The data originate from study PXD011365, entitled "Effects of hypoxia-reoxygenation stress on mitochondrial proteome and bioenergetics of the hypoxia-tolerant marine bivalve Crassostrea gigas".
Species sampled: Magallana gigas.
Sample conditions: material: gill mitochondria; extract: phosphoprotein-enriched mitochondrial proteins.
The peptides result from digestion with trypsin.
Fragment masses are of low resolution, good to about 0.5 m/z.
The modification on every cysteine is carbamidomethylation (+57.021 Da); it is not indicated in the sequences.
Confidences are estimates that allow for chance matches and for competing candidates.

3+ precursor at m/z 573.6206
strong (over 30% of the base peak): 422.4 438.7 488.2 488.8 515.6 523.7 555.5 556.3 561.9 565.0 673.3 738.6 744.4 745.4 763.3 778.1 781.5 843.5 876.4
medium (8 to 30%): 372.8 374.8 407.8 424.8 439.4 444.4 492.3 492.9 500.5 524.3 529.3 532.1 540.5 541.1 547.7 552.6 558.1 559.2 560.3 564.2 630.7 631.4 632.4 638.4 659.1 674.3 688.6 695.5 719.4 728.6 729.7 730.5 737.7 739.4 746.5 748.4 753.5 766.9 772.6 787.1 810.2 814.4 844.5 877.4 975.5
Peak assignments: y5 at 559.2, y6 +N at 673.3, y7 +A at 744.4, y7²⁺ at 372.8, y8 +V at 843.5, y8²⁺ at 422.4, y13²⁺ at 738.6, y14²⁺ +G at 766.9, b7 at 763.3, b8 +I at 876.4, b8²⁺ at 438.7, b9 +V at 975.5, b9²⁺ at 488.2, b10²⁺ +A at 523.7, b12²⁺ +ND at 638.4, b15²⁺ +PTV at 787.1, y6 M+1 at 674.3, y7 M+1 at 745.4, y8 M+1 at 844.5, b8 M+1 at 877.4
Likeliest peptide: VSGVECMIVANDPTVK
Estimated probability: 99%
Molecular formula: C72H123N19O25S2
Precursor error: +1.2 ppm
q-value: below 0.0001
Residues whose order the peaks leave open: V1-S2, V4-M7, P13-V15